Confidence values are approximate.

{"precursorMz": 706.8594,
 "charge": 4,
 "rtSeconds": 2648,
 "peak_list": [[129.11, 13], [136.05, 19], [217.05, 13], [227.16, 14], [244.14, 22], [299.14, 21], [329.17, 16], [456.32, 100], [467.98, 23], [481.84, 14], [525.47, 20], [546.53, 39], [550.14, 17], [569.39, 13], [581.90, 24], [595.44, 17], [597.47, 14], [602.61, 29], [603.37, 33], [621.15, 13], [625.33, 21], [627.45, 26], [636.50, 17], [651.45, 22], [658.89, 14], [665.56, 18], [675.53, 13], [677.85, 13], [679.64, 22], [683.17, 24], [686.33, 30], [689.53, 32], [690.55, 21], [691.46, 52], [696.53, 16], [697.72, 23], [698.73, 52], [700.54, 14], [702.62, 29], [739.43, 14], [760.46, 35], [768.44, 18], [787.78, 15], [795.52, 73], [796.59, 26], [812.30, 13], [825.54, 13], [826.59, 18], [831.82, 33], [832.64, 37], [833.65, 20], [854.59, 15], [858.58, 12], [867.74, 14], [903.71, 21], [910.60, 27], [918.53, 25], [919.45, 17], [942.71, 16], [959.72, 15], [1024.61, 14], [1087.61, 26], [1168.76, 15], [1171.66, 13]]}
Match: LRGVSPASGHELSGKDAPFSAAM(ox)NVGPR (very strong, 99%)
Modified residues: oxidation on M23; Mass error: -0.0 ppm; Matched intensity: 19%; Bonds covered: 8 of 27; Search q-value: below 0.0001; Protein: Proteophosphoglycan PPG1 (PPG1, A0A125YQC7); Residues: 1400-1427; Species: Toxoplasma gondii; Order not shown by the fragments: L1-S8, L12-F19, S20-A21, M23-V25, G26-R28
Annotated peaks: {"329.17": "y_3", "689.53": "y_6", "760.46": "y_7", "918.53": "y_9", "867.74": "y_17^2", "768.44": "b_8", "825.54": "b_9", "481.84": "b_10^2", "546.53": "b_11^2", "831.82": "b_17^2 or y_8", "702.62": "parent-H2O^4", "919.45": "y_9+i"}

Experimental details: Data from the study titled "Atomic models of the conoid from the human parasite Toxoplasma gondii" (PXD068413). The biological source of the sample is Toxoplasma gondii. The protein sample was treated with trypsin for digestion. Spectra were acquired on Orbitrap Eclipse. Fragment m/z values are accurate only to about 0.5.